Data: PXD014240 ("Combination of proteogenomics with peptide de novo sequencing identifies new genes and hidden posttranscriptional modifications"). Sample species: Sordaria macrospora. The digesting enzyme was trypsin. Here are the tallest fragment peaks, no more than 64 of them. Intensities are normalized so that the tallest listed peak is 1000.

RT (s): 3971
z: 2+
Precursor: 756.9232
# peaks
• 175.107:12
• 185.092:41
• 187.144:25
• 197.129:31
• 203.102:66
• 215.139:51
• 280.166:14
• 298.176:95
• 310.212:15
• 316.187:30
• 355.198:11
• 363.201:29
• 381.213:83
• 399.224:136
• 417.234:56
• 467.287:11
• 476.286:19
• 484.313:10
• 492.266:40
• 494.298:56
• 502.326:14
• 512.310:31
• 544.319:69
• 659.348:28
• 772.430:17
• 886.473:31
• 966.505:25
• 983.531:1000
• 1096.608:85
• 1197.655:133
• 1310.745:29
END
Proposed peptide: TTITLPNLDNAALR
Estimated probability: 99%
PTMs: none
Intensity explained: 89%
Backbone bonds with an ion: 8 of 13
Protein: Epoxide hydrolase N-terminal domain-containing protein (SMACR_06535, A0A8S8ZZL2)
Organism: Sordaria macrospora
Residues whose order the peaks leave open: N10-R14
Annotation:
| m/z | ion |
|---|---|
| 175.107 | a2 |
| 185.092 | b2-H2O |
| 187.144 | int(TI-CO) |
| 197.129 | int(TI-H2O) |
| 203.102 | b2 |
| 215.139 | int(TI) |
| 298.176 | b3-H2O |
| 316.187 | b3 |
| 399.224 | b4-H2O |
| 417.234 | b4 |
| 492.266 | y9++ |
| 512.310 | b5-H2O |
| 544.319 | y5 |
| 659.348 | y6 |
| 772.430 | y7 |
| 886.473 | y8 |
| 966.505 | y9-NH3 |
| 983.531 | y9 |
| 1096.608 | y10 |
| 1197.655 | y11 |
| 1310.745 | y12 |